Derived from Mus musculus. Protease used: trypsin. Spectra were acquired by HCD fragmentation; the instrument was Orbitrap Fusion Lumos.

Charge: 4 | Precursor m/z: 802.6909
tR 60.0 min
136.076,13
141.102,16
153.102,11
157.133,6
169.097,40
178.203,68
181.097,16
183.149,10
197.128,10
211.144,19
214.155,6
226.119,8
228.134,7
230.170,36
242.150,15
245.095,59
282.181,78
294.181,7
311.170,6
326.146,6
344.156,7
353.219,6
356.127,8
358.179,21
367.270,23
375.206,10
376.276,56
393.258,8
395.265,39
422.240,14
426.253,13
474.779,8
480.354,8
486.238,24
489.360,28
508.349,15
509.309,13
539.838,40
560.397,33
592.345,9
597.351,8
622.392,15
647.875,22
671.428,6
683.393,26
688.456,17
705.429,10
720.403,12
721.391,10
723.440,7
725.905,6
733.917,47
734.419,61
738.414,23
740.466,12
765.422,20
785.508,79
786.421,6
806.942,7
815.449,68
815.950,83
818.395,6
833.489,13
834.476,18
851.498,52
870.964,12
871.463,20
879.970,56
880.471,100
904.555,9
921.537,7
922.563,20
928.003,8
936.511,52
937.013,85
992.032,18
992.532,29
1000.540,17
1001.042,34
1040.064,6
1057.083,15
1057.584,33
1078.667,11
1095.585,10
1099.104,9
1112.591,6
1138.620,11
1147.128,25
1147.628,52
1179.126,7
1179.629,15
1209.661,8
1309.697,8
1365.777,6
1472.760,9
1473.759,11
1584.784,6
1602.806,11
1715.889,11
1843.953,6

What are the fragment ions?
y13^2 13C = 880.471 | y14^2 13C = 937.013 | y12^2 13C = 815.950 | y5 = 785.508 | b3 = 282.181 | y12^2 = 815.449 | y11^2 13C = 734.419 | internal PM[+15.9949] = 245.095 | y13^2 = 879.970 | y1 = 376.276 | b8 = 851.498 | y18-64^2 13C = 1147.628 | y14^2 = 936.511 | y11^2 = 733.917 | internal PA = 169.097 | y7^2 = 539.838 | b4 = 395.265 | tag ion = 230.170 | y15^2 13C = 1001.042 | y3 = 560.397 | y16^2 13C = 1057.584 | y15-17^2 13C = 992.532 | y2 = 489.360 | y10^2 = 683.393 | y18-64^2 = 1147.128 | internal QPM[+15.9949]L = 486.238 | a4 = 367.270 | y9^2 = 647.875 | internal PM[+15.9949]L = 358.179 | y6 = 922.563 | y13-17^2 = 871.463 | b2 = 211.144 | y15-17^2 = 992.032 | b8-17 = 834.476 | y15^2 = 1000.540 | y4 = 688.456 | internal PA-28 = 141.102 | y18^2 13C = 1179.629 | y16^2 = 1057.083 | b5 = 508.349 | b6 = 622.392 | internal LQ = 242.150 | b8-18 = 833.489 | imm(Y) = 136.076 | internal PALLN = 509.309 | y13-18^2 = 870.964 | y7 = 1078.667 | b7-18 = 705.429 | b10 = 1095.585 | a2 = 183.149 | y5^2 = 393.258 | internal QP = 226.119 | a5 = 480.354 | y14-17^2 = 928.003 | y8^2 = 597.351 | b7 = 723.440 | internal NTQ = 344.156 | y12-17^2 = 806.942 | internal LN = 228.134 | y18^2 = 1179.126 | y10 = 1365.777 | internal NTQ-18 = 326.146 | y18^3 = 786.421 | y4-17 = 671.428 | internal LQ-28 = 214.155

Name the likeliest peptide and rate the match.
IPALLNTQPM[+15.9949]LQLEYTATDRHPQALK[+229.1629]
Confidence: 0.95

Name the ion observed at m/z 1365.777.
Ion: y10. m/z: 1365.777. Corresponds to the last 10 residues (ATDRHPQALK), charge 1+.

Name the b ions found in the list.
b2, b3, b4, b5, b6, b7, b8 and b10.

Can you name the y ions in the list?
y1, y2, y3, y4, y5, y6, y7, y8, y9, y10, y11, y12, y13, y14, y15, y16 and y18.